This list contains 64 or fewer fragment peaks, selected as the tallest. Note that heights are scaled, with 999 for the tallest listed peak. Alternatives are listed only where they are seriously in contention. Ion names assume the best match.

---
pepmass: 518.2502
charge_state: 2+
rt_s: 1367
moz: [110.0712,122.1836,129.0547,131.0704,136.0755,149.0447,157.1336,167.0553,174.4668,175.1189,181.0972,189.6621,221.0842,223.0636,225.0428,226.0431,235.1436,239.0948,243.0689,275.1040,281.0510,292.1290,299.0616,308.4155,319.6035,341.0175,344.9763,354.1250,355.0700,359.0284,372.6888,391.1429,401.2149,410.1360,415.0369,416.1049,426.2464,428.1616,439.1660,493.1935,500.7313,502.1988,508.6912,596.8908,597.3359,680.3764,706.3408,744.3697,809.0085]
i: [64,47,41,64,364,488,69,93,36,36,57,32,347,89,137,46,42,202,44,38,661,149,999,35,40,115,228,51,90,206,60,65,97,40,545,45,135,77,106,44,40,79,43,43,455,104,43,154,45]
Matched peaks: 175.1189 is y1 +R, 401.2149 is y3 +PE, 597.3359 is y5 +PV, 744.3697 is y6 +M(ox), 372.6888 is y6++, 292.1290 is b2 +YQ, 439.1660 is b3 +M(ox), 680.3764 is y6-CH4SO, 275.1040 is b2-NH3, 136.0755 is Y immonium
Top hit: YQM(ox)PVPER [95%]
Formula: C45H70N12O14S
Calculated mass: 1034.4855 Da
Explained intensity: 22%
Bonds covered: 4 of 7
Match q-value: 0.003
Protein's organism: Mus musculus
Measured neutral mass: 1034.486 Da
Order not shown by the fragments: Y1-Q2, P4-V5, P6-E7

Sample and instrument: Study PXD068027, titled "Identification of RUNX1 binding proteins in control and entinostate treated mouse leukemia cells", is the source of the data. Source species: Mus musculus. Conditions of this sample: strain: CM+ leukemia cells (Cbfb+/56M, Mx1-Cre+), mixed C57BL/6;129S background; material: leukemia cells, nuclear lysate; health: acute myeloid leukemia; treatment: vehicle (DMSO); time: 24 h; extract: anti-RUNX1 immunoprecipitation. Protease used: trypsin. Acquired on Orbitrap Fusion Lumos with HCD.